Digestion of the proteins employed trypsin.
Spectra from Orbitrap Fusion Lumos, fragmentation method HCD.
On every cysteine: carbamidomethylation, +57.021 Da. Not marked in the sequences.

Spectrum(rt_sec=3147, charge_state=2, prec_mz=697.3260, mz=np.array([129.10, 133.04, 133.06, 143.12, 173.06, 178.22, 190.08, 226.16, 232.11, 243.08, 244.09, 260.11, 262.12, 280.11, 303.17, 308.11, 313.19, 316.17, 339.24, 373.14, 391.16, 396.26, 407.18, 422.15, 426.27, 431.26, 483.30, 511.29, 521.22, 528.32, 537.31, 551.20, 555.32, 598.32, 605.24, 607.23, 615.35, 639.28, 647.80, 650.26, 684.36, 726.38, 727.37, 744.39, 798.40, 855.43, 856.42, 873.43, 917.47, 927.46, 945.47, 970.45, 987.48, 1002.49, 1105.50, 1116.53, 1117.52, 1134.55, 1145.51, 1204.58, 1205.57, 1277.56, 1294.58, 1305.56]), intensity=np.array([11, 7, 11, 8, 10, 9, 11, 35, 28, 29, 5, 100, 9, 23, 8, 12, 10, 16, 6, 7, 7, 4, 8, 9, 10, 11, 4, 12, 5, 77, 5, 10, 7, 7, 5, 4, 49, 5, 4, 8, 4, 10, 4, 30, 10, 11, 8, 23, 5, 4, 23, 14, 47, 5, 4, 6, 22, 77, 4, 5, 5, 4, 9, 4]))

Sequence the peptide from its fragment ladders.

The precursor at m/z 697.3260 with charge 2+ has a neutral mass of 1392.637 Da.

y-ion series, C-terminus onward, starting at 19.018 (water plus a proton):
y1 133.06: +114.04 = N
y2 190.08: +57.02 = G
y3 303.17: +113.09 = L/I
y4 431.26: +128.09 = K
y5 528.32: +97.06 = P
y6 615.35: +87.03 = S
y7 744.39: +129.04 = E
y8 873.43: +129.04 = E
y9 987.48: +114.05 = N
y10 1134.55: +147.07 = F
y11 1294.58: +160.03 = C(+57.02)
The whole peptide (MH+) lies 99.06 above the last y ion, matching V

b ions: N-terminus first, starting mass one proton (1.007):
b2 260.11: +259.10 = a gap that could be C(+57.02) + V, or M + Q
b3 407.18: +147.07 = F
b4 521.22: +114.04 = N
b5 650.26: +129.04 = E

The sequence assigned to this spectrum is VCFNEESPKIGN, and its computed mass is 1392.634 Da. The steps do not tell L from I, so the letters chosen there are not shown by the ladders.

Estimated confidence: very strong
Labelled peaks:
260.11 b2
528.32 y5
1134.55 y10
615.35 y6
987.48 y9
226.16 int(PK)
744.39 y7
232.11 a2
873.43 y8
280.11 int(CF-CO)
1117.52 y10-NH3
970.45 y9-NH3
308.11 int(CF)
511.29 y5-NH3
855.43 y8-H2O
190.08 y2
431.26 y4
133.06 y1
726.38 y7-H2O
426.27 int(SPKI)
313.19 int(SPK)
173.06 y2-NH3
551.20 int(CFNE)
422.15 int(CFN)
1294.58 y11
262.12 int(FN)
407.18 b3
303.17 y3
650.26 b5
391.16 int(FNE)
598.32 y6-NH3
373.14 int(NEE)
133.04 imm C(cam)
339.24 int(PKI)
521.22 b4
244.09 int(NE)
639.28 y11-NH3++
1277.56 y11-NH3
647.80 y11++
396.26 int(PKIG)
727.37 y7-NH3